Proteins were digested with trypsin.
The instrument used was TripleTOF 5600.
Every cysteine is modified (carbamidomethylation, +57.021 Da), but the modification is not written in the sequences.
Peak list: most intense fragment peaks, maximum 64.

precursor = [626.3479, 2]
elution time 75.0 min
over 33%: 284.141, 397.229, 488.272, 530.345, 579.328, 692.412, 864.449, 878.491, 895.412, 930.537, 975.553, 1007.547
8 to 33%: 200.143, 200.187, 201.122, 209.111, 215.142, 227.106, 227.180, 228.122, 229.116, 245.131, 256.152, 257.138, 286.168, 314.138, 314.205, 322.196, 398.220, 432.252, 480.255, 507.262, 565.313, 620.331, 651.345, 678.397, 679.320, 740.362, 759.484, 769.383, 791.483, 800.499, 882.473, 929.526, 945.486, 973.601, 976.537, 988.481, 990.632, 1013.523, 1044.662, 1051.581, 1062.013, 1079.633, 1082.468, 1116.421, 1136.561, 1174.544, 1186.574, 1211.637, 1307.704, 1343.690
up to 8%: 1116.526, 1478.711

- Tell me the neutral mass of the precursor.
  1250.681 Da [(m/z − 1.00728) × 2].

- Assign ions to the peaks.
  480.255 [y4], 488.272 [y8^2], 579.328 [y5], 692.412 [y6], 878.491 [y7], 975.553 [y8], 976.537 [b8]

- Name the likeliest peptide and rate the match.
  YLPWLVGFTR (almost certain)

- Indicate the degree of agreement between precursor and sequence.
  The error is +0.1 ppm, given a calculated m/z of 626.3479.

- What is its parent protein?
  Epoxide hydrolase 1 (LOC110499548, A0A8L0DUF6), residues 298 to 307; the same sequence is also encoded elsewhere (other genes: 1).